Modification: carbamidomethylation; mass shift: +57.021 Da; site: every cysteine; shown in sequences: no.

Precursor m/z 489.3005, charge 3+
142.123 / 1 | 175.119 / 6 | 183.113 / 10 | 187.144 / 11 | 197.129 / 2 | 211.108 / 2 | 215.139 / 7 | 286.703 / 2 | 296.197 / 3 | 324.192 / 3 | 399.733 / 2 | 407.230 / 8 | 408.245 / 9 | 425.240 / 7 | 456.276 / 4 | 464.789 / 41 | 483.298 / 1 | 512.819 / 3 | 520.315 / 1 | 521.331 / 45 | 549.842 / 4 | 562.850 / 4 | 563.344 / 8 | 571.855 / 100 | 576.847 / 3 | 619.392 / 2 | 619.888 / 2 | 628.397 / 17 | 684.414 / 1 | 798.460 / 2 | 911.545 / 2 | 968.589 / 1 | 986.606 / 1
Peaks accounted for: y_1 (175.119), y_4^2+ (286.703), y_6^2+ (408.245), y_7^2+ (464.789), y_8^2+ (521.331), y_9^2+ (571.855), y_10^2+ (628.397), b_2 (211.108), b_3 (324.192), b_4 (425.240), y_5-NH3 (684.414), y_6-NH3 (798.460), y_6-NH3^2+ (399.733), y_7-NH3 (911.545), y_7-NH3^2+ (456.276), y_8-NH3^2+ (512.819), y_9-H2O^2+ (562.850), y_9-NH3^2+ (563.344), y_10-H2O^2+ (619.392), y_10-NH3^2+ (619.888), b_4-H2O (407.230), b_5-H2O (520.315), a_2 (183.113), a_3 (296.197), p-H2O^3+ (483.298), int. IT-CO (187.144), int. IT-H2O (197.129), int. IT (215.139)
Possible peptides:
1) (-17.03)-QVITLLNELKRR, probability 0.99
Modifications: cyclisation to pyroglutamate on the N-terminus | Molecular formula: C65H116N20O18 | Monoisotopic mass: 1464.8776 Da | Error: +1.4 ppm | Intensity explained: 97% | Cleavages seen: 7 of 11 | Protein match: 3-ketoacyl-CoA thiolase, peroxisomal (ACAA1, P09110) | Taxon: Homo sapiens | Stretches of unproven order: Q1-V2, N7-E8, L9-R11

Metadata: Organism: Homo sapiens. Digestion enzyme: trypsin. Fragment ions were generated by HCD.